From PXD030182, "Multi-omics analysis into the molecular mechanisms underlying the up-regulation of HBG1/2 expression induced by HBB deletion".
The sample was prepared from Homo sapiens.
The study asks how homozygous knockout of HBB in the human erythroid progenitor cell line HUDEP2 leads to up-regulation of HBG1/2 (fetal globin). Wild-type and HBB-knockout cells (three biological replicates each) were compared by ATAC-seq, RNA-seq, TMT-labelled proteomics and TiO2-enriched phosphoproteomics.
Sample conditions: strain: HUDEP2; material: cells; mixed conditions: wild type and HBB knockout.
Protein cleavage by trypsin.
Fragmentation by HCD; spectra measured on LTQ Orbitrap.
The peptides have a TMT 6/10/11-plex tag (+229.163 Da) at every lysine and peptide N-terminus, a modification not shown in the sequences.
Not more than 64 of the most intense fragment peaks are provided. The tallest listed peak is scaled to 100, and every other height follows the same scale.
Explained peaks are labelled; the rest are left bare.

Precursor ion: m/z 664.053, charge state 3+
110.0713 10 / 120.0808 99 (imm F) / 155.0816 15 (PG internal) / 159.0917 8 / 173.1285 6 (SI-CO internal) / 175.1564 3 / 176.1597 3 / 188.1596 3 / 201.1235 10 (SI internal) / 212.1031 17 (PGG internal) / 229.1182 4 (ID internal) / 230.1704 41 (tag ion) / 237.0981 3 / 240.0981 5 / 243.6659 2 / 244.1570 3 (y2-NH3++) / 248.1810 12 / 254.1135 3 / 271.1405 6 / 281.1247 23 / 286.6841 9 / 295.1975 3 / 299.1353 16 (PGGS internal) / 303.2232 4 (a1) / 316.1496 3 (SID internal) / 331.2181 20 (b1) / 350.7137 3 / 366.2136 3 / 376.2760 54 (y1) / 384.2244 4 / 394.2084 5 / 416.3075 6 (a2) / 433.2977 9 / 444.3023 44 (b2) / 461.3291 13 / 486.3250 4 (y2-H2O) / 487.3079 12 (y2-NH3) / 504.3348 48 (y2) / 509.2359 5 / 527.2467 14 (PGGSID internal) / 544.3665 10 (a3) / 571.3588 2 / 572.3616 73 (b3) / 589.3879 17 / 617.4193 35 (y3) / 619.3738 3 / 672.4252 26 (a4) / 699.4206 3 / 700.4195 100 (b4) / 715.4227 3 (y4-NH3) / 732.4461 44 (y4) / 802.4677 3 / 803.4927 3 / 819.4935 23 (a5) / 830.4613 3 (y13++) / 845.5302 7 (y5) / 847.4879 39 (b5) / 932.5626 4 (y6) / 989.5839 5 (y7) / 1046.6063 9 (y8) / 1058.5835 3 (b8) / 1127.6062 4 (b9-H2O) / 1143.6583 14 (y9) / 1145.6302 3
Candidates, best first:
  TLQQFPGGSIDLQK, probability 99%
Modified residues: only the fixed ones
Intensity explained: 83%